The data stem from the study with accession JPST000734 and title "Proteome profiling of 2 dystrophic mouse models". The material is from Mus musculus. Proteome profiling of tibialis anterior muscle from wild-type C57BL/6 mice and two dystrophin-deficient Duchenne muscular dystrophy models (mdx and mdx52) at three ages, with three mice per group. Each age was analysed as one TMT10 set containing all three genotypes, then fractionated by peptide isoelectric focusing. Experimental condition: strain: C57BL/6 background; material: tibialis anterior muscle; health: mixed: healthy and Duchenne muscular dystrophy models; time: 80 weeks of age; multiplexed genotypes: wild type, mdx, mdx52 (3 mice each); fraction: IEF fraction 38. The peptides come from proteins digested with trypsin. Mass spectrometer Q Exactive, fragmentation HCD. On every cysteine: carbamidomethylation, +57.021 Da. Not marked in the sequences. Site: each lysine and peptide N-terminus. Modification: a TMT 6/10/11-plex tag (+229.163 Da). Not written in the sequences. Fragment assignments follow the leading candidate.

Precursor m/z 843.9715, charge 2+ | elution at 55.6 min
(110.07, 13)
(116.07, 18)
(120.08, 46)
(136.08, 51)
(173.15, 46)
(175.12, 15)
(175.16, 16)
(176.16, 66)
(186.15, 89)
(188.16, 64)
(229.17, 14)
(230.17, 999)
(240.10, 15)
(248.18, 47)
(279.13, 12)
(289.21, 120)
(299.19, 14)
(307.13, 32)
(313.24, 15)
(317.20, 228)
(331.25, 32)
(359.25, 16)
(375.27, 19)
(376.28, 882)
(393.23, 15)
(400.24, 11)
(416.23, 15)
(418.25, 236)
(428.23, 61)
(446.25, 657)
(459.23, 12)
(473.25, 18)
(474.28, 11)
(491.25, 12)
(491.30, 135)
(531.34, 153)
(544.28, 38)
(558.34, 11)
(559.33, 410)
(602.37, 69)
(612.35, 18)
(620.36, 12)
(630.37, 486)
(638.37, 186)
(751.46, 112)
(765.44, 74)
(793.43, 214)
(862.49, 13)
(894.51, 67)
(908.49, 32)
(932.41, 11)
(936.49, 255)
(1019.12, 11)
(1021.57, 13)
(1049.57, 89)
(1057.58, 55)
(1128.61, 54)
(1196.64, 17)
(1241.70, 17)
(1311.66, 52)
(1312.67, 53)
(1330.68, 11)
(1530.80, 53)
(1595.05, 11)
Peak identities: y1 376.28, y2 491.30, y3 638.37, y4 751.46, y5 894.51, y6 1057.58, y7 1128.61, y8 1241.70, b1 317.20, b2 446.25, b3 559.33, b4 630.37, b5 793.43, b6 936.49, b7 1049.57, b8 1196.64, b9 1311.66, y1-NH3 359.25, y2-NH3 474.28, y3-H2O 620.36, b2-H2O 428.23, b4-H2O 612.35, a1 289.21, a2 418.25, a3 531.34, a4 602.37, a5 765.44, internal YE(me)-CO 279.13, internal YE(me) 307.13, internal LAYE(me) 491.25, Imm-F 120.08, Imm-Y 136.08, cleaved tag 230.17, b9 13C 1312.67
Match: SELAYE(me)IFDK
Match confidence: 0.90
Modifications: methylation on E6
Elemental formula: C73[13C]8H125N13[15N]2O23
Calculated mass: 1685.9282 Da
Matched intensity: 89%
Cleavages seen: 9 of 9
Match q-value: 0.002
From protein: Myomesin 2 (Myom2, Q14BI5)
Position in protein: 1020-1029
Organism: Mus musculus